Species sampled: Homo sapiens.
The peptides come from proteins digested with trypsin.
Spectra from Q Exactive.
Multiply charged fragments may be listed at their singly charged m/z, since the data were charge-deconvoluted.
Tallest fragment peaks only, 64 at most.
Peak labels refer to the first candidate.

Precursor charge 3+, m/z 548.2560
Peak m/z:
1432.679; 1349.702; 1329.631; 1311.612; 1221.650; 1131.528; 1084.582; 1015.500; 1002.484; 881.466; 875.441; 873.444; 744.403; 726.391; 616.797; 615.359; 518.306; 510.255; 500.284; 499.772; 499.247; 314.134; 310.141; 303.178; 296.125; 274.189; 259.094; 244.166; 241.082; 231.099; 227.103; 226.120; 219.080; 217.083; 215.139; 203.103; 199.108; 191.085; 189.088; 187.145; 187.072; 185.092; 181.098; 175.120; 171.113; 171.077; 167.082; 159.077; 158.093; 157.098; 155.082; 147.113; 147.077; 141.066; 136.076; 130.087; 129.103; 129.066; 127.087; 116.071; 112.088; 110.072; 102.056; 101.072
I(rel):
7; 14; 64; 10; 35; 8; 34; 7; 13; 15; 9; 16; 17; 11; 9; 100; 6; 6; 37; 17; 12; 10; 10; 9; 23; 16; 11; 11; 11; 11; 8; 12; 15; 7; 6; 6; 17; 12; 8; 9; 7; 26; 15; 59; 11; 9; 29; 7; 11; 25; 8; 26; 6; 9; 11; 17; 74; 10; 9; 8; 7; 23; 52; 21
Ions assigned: imm Q = 101.072, imm E = 102.056, imm R-NH3 = 112.088, a2 = 157.098, y1-NH3 = 158.093, b2-H2O = 167.082, PT-CO internal = 171.113, y1 = 175.120, PT-H2O internal = 181.098, b2 = 185.092, SE-CO internal = 189.088, PT internal = 199.108, TE-CO internal = 203.103, SE internal = 217.083, EP internal = 227.103, TE internal = 231.099, EE-H2O internal = 241.082, EE internal = 259.094, b3-H2O = 296.125, y2 = 303.178, b3 = 314.134, y4 = 518.306, y5 = 615.359, y10 2+ = 616.797, y6-H2O = 726.391, y6 = 744.403, y7 = 873.444, y8 = 1002.484, y9 = 1131.528, y11-H2O = 1311.612, y11 = 1329.631
Interpretation: PSEPTEEEEPSKQR
Est. probability: 99%
Other possibilities: none close
PTMs: none
Elemental formula: C67H107N19O29
Monoisotopic mass: 1641.7482 Da
Explained intensity: 56%
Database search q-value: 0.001
Organism: Homo sapiens
Observed mass: 1641.746 Da
Cleavage: one end was not made by the enzyme
Residues whose order the peaks leave open: P1-S2, S11-K12